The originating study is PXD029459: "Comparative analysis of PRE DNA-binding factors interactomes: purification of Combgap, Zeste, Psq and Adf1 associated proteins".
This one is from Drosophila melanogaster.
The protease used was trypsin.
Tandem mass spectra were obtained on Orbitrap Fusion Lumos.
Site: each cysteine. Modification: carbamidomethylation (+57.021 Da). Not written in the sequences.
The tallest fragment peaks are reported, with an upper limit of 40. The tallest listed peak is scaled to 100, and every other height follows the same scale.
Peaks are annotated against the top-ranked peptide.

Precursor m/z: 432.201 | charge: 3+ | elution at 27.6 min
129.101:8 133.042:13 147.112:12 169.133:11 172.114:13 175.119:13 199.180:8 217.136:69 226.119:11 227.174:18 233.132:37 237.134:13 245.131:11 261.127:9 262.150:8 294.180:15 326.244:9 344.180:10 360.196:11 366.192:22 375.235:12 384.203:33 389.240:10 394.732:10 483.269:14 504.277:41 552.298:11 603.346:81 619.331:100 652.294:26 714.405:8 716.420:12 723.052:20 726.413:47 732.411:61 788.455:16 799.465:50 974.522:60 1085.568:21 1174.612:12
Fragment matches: 233.132 (b4-H2O²⁺), 384.203 (b3), 652.294 (y6), 366.192 (b3-H2O), 294.180 (y2), 483.269 (b4), 237.134 (b2), 133.042 (immonium C(cam)), 147.112 (y1), 129.101 (y1-H2O)
Peptide call: HVFVCGGEDFK
Probability correct: 99%
Mods: only the fixed ones | Molecular formula: C58H83N15O17S | Calculated mass: 1293.5812 Da | Intensity explained: 20% | Bond coverage: 6 of 10 | Protein's organism: Drosophila melanogaster | Precursor neutral mass: 1293.581 Da | Order not fixed by the main ion series: H1-V2, G6-D9